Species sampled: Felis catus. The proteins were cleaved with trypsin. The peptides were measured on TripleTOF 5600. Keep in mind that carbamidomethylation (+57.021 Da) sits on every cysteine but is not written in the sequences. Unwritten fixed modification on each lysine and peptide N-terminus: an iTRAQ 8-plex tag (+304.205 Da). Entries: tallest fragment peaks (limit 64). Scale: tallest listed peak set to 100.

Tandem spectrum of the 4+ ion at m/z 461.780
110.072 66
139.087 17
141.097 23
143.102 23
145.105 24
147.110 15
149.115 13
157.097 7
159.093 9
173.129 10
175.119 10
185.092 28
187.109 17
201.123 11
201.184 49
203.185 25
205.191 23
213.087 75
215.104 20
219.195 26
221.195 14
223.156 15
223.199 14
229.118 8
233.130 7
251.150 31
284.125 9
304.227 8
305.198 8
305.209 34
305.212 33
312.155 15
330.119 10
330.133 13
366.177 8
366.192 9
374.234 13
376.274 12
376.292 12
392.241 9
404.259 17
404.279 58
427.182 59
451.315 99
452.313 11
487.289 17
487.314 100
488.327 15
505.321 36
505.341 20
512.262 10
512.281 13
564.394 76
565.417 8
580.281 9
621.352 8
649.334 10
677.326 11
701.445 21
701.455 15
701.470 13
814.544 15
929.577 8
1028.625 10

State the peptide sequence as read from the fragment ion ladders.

The precursor has m/z 461.780 and charge 4+, which gives a neutral mass of 1843.091 Da.

y series (read from the C-terminus; start 19.018, water plus a proton):
y1 451.315: +432.297 = K(+304.21)
y2 564.394: +113.079 = L/I
y3 701.455: +137.061 = H
y4 814.544: +113.089 = L/I
y5 929.577: +115.033 = D
y6 1028.625: +99.048 = V
Remaining mass between the last y ion and MH+: 815.47 = an unread stretch

b fragments, read from the N-terminus, starting with one proton (1.007):
b1 404.279: +403.272 = V with the terminal +304.21
b2 505.321: +101.042 = T
b4 701.445: +196.124 = a gap that may be P + V (this step gives no order)

Between the cleavages of b 701.445 and y 1028.625, by the precursor mass: 115.04 = D

These singly charged ions give only part of the sequence: VT{196.124}DVDLHLK. L stands for leucine or isoleucine, which have the same mass.

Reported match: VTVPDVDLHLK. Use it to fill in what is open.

196.124: VP, 196.121 by calculation
The whole peptide comes to 1843.103 Da, against 1843.091 measured.

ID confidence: almost certain
Peak assignments:
* 487.314 = b2-18
* 451.315 = y1
* 564.394 = y2
* 110.072 = immonium H
* 427.182 = internal PDVD
* 404.279 = b1
* 505.321 = b2
* 305.209 = intact tag
* 701.445 = b4
* 312.155 = internal VPD
* 814.544 = y4
* 701.455 = y3
* 376.292 = a1
* 1028.625 = y6
* 366.177 = internal DLH
* 929.577 = y5